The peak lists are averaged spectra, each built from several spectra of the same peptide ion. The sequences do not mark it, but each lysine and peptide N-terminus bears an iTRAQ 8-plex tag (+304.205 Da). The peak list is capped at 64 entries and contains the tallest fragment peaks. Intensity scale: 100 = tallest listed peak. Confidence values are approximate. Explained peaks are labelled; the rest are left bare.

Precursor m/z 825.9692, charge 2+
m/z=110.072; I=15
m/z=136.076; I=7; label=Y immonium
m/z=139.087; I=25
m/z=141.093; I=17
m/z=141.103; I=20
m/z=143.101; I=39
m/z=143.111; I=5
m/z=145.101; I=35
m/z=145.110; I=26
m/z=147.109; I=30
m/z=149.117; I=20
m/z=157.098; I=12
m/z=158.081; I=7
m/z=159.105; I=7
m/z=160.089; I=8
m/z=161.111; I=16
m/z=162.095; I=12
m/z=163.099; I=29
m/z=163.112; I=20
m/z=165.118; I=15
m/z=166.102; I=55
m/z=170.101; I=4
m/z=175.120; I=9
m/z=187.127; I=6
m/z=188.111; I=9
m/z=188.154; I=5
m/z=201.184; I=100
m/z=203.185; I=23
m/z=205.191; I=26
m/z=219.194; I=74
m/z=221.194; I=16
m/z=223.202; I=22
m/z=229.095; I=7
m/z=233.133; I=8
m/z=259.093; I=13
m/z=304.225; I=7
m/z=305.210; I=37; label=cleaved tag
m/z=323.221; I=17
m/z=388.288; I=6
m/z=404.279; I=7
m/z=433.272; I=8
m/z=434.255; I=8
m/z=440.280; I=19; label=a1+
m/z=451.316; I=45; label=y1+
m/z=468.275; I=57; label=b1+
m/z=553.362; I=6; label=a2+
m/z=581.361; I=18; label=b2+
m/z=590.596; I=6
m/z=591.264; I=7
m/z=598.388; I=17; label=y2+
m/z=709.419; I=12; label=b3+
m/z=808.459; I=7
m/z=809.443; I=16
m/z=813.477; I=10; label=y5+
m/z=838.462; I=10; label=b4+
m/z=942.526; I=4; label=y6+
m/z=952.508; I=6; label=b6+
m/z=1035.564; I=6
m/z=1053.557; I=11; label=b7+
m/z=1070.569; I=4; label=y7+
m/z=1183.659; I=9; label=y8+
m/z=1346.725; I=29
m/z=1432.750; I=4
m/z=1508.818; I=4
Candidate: YLQEGGTFK
ID confidence: high
Elemental formula: C62[13C]14H119N17[15N]2O21
Calculated monoisotopic mass: 1649.9238 Da
Explained intensity: 24%
From protein: Glycine betaine-binding protein YehZ (yehZ, P33362)
Location: 153-161
Order taken from the database: none

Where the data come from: Sample: Escherichia coli. Fragmentation by HCD.